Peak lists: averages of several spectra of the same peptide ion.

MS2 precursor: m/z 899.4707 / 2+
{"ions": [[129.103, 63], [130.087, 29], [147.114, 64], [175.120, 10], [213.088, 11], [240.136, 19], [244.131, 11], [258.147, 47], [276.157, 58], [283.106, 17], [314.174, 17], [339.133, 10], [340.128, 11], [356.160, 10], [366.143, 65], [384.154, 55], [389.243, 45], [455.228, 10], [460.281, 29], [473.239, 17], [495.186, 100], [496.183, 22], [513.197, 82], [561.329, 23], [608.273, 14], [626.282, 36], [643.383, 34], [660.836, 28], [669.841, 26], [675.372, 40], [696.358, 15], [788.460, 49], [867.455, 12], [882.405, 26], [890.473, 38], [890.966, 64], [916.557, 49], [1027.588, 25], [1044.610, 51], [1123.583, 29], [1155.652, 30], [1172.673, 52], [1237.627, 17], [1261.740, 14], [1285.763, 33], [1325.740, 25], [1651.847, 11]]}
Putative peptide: Q[Gln->pyro-Glu]GNTELQQKLNTALEK
Conf.: almost certain
Also possible: none in contention
Chemical formula: C76H128N22O28; Matched intensity: 90%; Cleavages seen: 13 of 15; Protein: Putative ABC transporter arginine-binding protein 2 (artI, P30859); Location: 211-226; Order not fixed by the main ion series: Q1-N3
Fragment annotation:
147.114  y1
276.157  y2
389.243  y3
460.281  y4
561.329  y5
675.372  y6
788.460  y7
916.557  y8
1044.610  y9
1172.673  y10
1285.763  y11
643.383  y11 2+
283.106  b3
384.154  b4
513.197  b5
626.282  b6
882.405  b8
1123.583  b10
1237.627  b11
669.841  b12 2+
1651.847  b15
129.103  y1-H2O
130.087  y1-NH3
258.147  y2-H2O
1027.588  y9-NH3
1155.652  y10-NH3
366.143  b4-H2O
495.186  b5-H2O
608.273  b6-H2O
660.836  b12-H2O 2+
696.358  b13-H2O 2+
356.160  a4
890.473  precursor-H2O 2+
890.966  precursor-NH3 2+
314.174  int. ALE
496.183  b5-H2O 13C

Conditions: Sample origin: Escherichia coli. The peptide ions were fragmented by HCD.